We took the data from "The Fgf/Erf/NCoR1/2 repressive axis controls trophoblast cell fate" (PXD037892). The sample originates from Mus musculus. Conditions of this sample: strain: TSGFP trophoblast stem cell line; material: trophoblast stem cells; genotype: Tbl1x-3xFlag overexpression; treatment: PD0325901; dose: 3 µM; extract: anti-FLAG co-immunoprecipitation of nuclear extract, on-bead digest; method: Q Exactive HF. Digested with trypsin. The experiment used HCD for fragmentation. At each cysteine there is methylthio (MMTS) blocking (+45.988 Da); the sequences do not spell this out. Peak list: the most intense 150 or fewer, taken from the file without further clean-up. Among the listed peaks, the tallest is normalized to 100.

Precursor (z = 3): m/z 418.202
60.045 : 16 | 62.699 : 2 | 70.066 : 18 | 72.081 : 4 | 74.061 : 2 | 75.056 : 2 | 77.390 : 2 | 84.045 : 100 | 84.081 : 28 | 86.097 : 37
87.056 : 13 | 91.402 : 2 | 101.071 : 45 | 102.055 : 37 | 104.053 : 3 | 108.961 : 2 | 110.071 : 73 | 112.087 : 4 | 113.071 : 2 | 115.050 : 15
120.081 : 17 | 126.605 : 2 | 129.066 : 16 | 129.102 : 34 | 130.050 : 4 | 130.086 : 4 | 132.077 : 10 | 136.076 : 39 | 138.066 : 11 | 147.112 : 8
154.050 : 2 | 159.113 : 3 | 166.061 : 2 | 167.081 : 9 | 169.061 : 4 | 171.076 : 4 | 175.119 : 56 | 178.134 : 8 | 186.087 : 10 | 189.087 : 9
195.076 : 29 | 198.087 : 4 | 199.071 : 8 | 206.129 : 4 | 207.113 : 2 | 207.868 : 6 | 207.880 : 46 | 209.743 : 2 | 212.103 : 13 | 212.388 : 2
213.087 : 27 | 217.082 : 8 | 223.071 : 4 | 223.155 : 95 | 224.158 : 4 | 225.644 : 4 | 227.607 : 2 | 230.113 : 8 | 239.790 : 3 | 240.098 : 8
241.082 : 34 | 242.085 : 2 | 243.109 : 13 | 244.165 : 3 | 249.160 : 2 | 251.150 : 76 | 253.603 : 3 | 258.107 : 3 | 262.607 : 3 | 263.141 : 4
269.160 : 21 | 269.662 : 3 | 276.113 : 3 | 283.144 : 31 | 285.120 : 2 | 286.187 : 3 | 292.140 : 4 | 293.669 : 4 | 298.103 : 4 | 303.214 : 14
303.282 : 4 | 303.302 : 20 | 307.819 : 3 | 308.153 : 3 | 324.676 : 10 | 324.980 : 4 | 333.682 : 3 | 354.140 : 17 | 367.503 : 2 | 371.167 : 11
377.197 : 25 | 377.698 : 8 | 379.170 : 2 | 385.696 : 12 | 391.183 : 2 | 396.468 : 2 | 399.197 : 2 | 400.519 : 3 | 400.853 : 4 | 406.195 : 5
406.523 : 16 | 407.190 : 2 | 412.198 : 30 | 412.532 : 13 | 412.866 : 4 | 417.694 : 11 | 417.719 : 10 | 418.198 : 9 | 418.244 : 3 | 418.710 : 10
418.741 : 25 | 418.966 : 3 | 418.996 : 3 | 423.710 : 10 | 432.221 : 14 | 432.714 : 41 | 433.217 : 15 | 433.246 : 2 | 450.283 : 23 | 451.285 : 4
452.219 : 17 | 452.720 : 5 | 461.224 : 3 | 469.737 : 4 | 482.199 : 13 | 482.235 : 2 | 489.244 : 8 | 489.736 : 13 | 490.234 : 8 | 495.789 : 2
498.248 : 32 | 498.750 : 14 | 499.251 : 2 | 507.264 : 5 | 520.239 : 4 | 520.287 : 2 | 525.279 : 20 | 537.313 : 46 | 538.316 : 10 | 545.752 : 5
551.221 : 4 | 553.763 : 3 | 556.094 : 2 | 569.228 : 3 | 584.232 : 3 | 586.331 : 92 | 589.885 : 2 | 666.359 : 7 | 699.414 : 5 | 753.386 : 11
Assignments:
175.12 y1
303.21 y2
450.28 y3
225.64 y3^2+
537.31 y4
269.16 y4^2+
666.36 y5
333.68 y5^2+
753.39 y6
377.20 y6^2+
469.74 y8^2+
498.25 y9^2+
258.11 b2
286.19 y2-NH3
520.29 y4-NH3
324.68 y5-H2O^2+
432.22 y7-H2O^2+
432.71 y7-NH3^2+
461.22 y8-NH3^2+
489.24 y9-H2O^2+
489.74 y9-NH3^2+
553.76 y10-H2O^2+
240.10 b2-H2O
241.08 b2-NH3
298.10 b3-NH3
354.14 b4-H2O
482.20 b5-H2O
569.23 b6-H2O
101.07 a1
230.11 a2
412.20 precursor-H2O^3+
243.11 internal GGQ
60.05 immonium S
84.05 immonium E-H2O
84.08 immonium K-NH3
102.06 immonium E
112.09 immonium R-NH3
120.08 immonium F
242.09 b2-NH3 iso1
269.66 y4^2+ iso1
377.70 y6^2+ iso1
412.53 precursor-H2O^3+ iso1
412.87 precursor-H2O^3+ iso2
433.22 y7-NH3^2+ iso1
451.29 y3 iso1
490.23 y9-NH3^2+ iso1
498.75 y9^2+ iso1
499.25 y9^2+ iso2
538.32 y4 iso1
Best match: QEGGQSESFKR
Estimated confidence: firm
Molecular formula: C51H81N17O20
Theoretical neutral mass: 1251.5844 Da
Matched intensity: 42%
Bond coverage: 8 of 10
Protein's organism: Mus musculus
Precursor neutral mass: 1251.584 Da